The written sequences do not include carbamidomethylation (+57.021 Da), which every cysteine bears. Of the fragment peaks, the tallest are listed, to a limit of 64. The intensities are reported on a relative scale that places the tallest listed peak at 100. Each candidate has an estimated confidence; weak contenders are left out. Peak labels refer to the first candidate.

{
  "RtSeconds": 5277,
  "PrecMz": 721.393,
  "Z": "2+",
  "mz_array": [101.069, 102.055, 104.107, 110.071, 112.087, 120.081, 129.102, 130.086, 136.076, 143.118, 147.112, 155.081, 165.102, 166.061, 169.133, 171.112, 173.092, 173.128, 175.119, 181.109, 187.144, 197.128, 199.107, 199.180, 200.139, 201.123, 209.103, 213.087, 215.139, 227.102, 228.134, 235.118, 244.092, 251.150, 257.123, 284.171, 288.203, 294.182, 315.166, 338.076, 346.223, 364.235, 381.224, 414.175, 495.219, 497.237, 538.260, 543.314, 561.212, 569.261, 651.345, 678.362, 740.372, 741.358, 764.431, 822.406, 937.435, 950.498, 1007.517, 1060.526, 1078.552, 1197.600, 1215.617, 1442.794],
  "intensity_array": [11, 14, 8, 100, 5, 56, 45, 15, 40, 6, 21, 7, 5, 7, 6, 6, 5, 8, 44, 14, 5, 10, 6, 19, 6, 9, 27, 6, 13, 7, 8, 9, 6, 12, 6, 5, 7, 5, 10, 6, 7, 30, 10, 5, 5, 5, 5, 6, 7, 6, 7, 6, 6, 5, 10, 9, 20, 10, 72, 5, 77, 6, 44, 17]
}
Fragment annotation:
mz,ion
102.055,imm E
110.071,imm H
112.087,imm R-NH3
120.081,imm F
175.119,y1
181.109,internal-HA-CO
187.144,internal-IT-CO
197.128,internal-IT-H2O
199.180,a2
209.103,internal-HA
215.139,internal-IT
244.092,internal-GGE
251.150,internal-LH
346.223,b3-H2O
364.235,b3
538.260,y4
651.345,y5
678.362,b7
764.431,y6
950.498,y8
1007.517,y9
1060.526,y10-H2O
1078.552,y10
1197.600,y11-H2O
1215.617,y11
Top candidate: ILHAGGEIITFDR
Confidence in the match: high
Not ruled out: none
Elemental formula: C65H104N18O19 | Calculated monoisotopic mass: 1440.7725 Da | Explained intensity: 61% | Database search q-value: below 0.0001 | Neutral mass: 1440.771 Da

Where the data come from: The sample derives from Schistosoma mansoni. Digestion was done with trypsin.